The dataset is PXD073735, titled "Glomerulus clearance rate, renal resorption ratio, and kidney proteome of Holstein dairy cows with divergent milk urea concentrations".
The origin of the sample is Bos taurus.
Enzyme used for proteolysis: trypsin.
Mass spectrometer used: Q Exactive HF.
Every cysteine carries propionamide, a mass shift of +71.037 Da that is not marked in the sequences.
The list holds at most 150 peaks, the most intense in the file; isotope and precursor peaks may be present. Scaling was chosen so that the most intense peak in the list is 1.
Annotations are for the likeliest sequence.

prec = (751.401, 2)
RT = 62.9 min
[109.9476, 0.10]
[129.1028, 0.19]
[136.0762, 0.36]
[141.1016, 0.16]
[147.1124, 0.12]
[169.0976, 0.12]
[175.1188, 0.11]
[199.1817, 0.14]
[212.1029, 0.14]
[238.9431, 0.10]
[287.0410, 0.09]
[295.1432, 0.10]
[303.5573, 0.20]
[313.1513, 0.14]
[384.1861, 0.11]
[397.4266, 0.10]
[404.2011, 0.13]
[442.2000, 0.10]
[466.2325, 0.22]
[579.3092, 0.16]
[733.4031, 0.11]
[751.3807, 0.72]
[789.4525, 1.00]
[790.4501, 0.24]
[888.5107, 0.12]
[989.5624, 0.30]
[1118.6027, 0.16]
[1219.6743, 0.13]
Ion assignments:
129.1028: y1-H2O
141.1016: a2
147.1124: y1
169.0976: b2
212.1029: internal PN
313.1513: internal PNT
384.1861: b4
466.2325: y3
579.3092: y4
789.4525: y6
790.4501: y6 iso1
888.5107: y7
989.5624: y8
1118.6027: y9
1219.6743: y10
First choice: APNTETVPLLTW(diox)K, probability 0.90
Chemical formula: C68H108N16O22
Calculated mass: 1500.7824 Da
Intensity explained: 58%
Bonds covered: 9 of 12
Protein: Solute carrier family 13 (Sodium-dependent dicarboxylate transporter), member 3 (SLC13A3, A1A4I3)
Protein's organism: Bos taurus
Measured neutral mass: 1500.787 Da